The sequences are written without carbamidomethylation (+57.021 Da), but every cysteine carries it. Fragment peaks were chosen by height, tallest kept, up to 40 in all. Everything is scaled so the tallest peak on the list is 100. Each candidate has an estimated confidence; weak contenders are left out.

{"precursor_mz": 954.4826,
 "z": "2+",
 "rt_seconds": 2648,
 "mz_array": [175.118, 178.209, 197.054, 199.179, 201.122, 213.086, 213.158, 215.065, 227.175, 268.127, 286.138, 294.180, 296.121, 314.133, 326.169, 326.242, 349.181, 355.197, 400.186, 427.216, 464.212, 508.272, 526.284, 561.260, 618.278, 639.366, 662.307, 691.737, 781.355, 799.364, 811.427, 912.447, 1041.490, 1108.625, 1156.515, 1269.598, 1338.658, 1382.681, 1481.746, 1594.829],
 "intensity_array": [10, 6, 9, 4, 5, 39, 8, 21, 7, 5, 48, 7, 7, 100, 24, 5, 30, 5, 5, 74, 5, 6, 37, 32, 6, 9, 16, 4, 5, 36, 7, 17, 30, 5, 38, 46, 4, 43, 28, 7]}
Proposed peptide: [Acetyl]-DGVIVLIDEIHTPDSSR
Posterior probability: 80%
Not ruled out: none close
Identified fragments: 175.118 -> y1; 349.181 -> y3; 464.212 -> y4; 561.260 -> y5; 662.307 -> y6; 799.364 -> y7; 912.447 -> y8; 1041.490 -> y9; 1156.515 -> y10; 1269.598 -> y11; 1382.681 -> y12; 1481.746 -> y13; 1594.829 -> y14; 215.065 -> b2; 314.133 -> b3; 427.216 -> b4; 526.284 -> b5; 639.366 -> b6; 781.355 -> y7-H2O; 197.054 -> b2-H2O; 296.121 -> b3-H2O; 508.272 -> b5-H2O; 286.138 -> a3; 199.179 -> internal-LI-CO; 213.086 -> internal-PD; 213.158 -> internal-VI; 227.175 -> internal-LI; 326.242 -> internal-IVL

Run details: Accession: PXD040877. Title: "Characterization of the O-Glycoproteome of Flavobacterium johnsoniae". Sample from Flavobacterium johnsoniae UW101. Conditions of this sample: strain: UW101; material: soluble fraction; extract: SDS-PAGE gel bands, trypsin digest. Protein digestion was performed with trypsin. Measured on Orbitrap Fusion Lumos.